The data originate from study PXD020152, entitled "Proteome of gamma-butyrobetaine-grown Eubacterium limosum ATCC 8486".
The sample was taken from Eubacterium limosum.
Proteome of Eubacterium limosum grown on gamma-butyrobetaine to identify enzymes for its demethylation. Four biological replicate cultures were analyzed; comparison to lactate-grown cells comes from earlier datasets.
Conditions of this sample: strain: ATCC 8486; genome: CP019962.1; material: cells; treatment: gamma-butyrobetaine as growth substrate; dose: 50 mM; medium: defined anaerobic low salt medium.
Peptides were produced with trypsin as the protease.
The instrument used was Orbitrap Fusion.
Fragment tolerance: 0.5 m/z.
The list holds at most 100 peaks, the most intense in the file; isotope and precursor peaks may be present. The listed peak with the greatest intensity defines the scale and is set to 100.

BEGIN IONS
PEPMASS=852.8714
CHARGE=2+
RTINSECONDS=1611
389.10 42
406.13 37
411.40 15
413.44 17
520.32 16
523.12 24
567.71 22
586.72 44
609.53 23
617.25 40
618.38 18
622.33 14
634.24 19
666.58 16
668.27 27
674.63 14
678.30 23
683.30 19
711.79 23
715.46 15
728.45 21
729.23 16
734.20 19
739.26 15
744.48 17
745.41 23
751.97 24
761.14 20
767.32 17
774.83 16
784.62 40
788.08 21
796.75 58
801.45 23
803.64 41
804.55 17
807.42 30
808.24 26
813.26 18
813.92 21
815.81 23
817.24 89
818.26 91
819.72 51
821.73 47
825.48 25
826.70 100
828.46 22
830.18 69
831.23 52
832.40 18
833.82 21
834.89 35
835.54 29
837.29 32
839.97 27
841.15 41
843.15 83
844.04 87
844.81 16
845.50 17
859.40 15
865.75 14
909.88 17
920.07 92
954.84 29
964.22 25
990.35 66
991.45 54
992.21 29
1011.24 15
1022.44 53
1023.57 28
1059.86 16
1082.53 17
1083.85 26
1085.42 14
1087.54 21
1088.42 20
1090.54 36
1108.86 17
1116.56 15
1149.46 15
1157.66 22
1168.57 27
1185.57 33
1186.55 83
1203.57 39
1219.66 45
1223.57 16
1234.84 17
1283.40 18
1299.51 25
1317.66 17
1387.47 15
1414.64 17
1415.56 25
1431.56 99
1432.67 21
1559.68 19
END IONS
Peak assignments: 617.25 y5; 745.41 y6; 859.40 y7; 1022.44 y8; 1185.57 y9; 1431.56 y11; 796.75 y12²⁺; 683.30 b5; 389.10 b3 or y3; 1299.51 y10-NH3 or b10-NH3; 844.04 precursor-H2O²⁺; 618.38 y5 iso1; 1023.57 y8 iso1; 1432.67 y11 iso1
Ranking: {"IC[+57.0215]DMYYNQDLNQK": 0.99}
PTMs: carbamidomethylation on C2; Share of listed intensity explained: 18%; Precursor neutral mass: 1703.728 Da